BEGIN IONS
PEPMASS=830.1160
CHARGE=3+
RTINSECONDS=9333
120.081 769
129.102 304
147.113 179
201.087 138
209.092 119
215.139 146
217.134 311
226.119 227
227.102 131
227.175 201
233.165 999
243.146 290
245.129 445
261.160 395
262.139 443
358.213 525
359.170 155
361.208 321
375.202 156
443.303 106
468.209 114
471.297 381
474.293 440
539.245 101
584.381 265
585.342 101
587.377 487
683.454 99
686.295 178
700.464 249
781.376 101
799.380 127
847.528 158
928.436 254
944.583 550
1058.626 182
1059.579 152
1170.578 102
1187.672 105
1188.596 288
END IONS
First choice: FINKPETGTAELENPFILLVDK (99%)
PTMs: none
Calculated mass: 2487.3261 Da
Bond coverage: 13 of 21
Source protein: Chaperonin GroEL (groEL, B4EXE2)
Precursor neutral mass: 2487.326 Da
Peptide ends: one end was not made by the enzyme
Peak annotations: Imm-F at 120.08 | y1-H2O at 129.10 | y1 at 147.11 | int. AE at 201.09 | int. PE-H2O at 209.09 | int. PF-CO at 217.13 | int. PE at 227.10 | int. IL at 227.18 | a2 at 233.17 | b2-H2O at 243.15 | int. PF at 245.13 | b2 at 261.16 | y2 at 262.14 | int. PFI at 358.21 | int. NPF at 359.17 | y3 at 361.21 | b3 at 375.20 | int. PFIL at 471.30 | y4 at 474.29 | int. PFILL at 584.38 | y5 at 587.38 | int. PFILLV at 683.45 | y6 at 700.46 | y7 at 847.53 | y8 at 944.58 | y9 at 1058.63 | b11-H2O at 1170.58 | y10 at 1187.67 | b11 at 1188.60

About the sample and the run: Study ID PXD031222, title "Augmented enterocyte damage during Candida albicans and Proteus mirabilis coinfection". Species listed for the study: Candida albicans and Proteus mirabilis HI4320. Sample conditions: strain: HI4320; medium: KBM cell culture medium; treatment: none (unconditioned medium); time: 5 h. The digestion used trypsin. Instrument: Q Exactive HF.